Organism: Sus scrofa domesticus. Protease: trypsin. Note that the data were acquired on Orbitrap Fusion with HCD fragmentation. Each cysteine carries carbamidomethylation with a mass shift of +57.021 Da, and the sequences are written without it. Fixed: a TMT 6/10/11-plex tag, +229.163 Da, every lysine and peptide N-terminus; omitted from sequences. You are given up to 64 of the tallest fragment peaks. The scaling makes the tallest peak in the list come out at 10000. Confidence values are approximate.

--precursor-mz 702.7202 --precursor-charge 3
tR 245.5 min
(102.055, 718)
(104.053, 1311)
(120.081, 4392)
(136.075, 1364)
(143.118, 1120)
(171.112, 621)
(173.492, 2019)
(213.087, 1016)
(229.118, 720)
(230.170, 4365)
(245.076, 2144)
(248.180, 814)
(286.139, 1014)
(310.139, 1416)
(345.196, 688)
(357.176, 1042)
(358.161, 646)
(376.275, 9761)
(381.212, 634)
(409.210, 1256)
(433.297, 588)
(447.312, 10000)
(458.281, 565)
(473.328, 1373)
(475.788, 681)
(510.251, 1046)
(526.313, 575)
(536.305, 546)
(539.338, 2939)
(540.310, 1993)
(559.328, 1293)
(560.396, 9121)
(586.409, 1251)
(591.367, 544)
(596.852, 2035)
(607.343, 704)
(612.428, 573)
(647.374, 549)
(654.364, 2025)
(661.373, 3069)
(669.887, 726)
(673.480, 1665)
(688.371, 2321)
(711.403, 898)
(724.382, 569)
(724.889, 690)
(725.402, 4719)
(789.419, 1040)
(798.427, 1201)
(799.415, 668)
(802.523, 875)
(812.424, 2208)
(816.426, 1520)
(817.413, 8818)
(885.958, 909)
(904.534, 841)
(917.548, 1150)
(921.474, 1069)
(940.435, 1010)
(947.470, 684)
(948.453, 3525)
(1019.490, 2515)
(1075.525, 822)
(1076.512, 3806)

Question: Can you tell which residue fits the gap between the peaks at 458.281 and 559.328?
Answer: gap=101.047; residue=threonine (T); residue mass=101.048

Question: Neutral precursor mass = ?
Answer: 2105.139 Da, calculated as (m/z − 1.00728) × 3.

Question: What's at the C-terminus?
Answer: Lysine, written K.

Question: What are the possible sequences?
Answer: N(deam)LTEEMAGLDEIIAK
Confidence: 99%
Other candidates: none

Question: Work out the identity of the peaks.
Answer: 102.06: E immonium | 104.05: M immonium | 143.12: int. GL-28 | 171.11: int. GL | 229.12: int. LD | 230.17: intact tag | 245.08: int. DE | 286.14: int. GLD | 345.20: b1 | 357.18: int. AGLD | 358.16: int. LDE | 376.28: y1 | 447.31: y2 | 458.28: b2 | 559.33: b3 | 560.40: y3 | 673.48: y4 | 688.37: b4 | 789.42: a5 | 802.52: y5 | 816.43: y13-17^2+ | 817.41: b5 | 917.55: y6 | 948.45: b6 | 1019.49: b7 | 1076.51: b8

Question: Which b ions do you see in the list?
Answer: b1, b2, b3, b4, b5, b6, b7 and b8.

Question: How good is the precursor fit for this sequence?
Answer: Theoretical m/z = 702.7183, thus error = +2.7 ppm.